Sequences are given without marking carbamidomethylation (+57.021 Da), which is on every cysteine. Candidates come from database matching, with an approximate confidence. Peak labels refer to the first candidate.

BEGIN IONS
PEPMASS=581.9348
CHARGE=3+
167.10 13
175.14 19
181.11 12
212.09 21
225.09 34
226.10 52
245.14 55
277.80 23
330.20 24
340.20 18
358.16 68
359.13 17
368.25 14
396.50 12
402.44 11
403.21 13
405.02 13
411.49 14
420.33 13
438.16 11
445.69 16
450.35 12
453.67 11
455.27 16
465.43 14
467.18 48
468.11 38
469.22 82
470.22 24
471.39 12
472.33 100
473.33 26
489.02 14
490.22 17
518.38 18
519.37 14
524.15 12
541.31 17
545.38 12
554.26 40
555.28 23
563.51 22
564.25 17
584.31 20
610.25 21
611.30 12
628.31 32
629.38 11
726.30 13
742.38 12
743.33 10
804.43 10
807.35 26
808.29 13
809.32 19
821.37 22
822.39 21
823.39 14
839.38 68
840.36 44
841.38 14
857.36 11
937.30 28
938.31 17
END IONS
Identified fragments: 175.14 y1; 225.09 b2; 340.20 b6++; 358.16 y3-NH3; 359.13 y3-NH3 isotope; 455.27 y4-NH3; 469.22 b4 or y8++; 472.33 y4; 473.33 y4 isotope; 541.31 y5-H3PO4; 554.26 a5; 564.25 b5-H2O; 628.31 y6-H3PO4; 629.38 y6-H3PO4 isotope; 726.30 y6; 742.38 y7-H3PO4; 807.35 b7; 808.29 b7 isotope; 839.38 y8-H3PO4
Shortlist:
#1 SHPM[Oxidation]IPQPNSS[Phospho]PSLR: 0.85
#2 SHPM[Oxidation]IPQPNS[Phospho]SPSLR: 0.10
Same sequence; the site is what is uncertain.
Formula: C70H115N22O26PS | Monoisotopic mass: 1742.7811 Da | Error: +0.8 ppm | From protein: Protein LNK1 (LNK1, A8MQN2) | Position in protein: 580-594 | Neutral mass: 1742.783 Da | Order taken from the database: S1-H2, P3-P6, P8-N9, S10-S11, P12-L14

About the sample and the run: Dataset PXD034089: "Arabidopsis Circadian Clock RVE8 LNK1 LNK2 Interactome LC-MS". organism=Arabidopsis thaliana. The sample: material: seedlings; medium: half-strength Murashige and Skoog agar with 1% sucrose; setting: 12 h light:12 h dark, 22 °C; treatment: RVE8-HFC bait; genotype: RVE8p::RVE8-HFC in rve8-1 mutant; time: ZT9. The instrument was Orbitrap Fusion Lumos. Expect fragment mass errors of up to 0.5 m/z.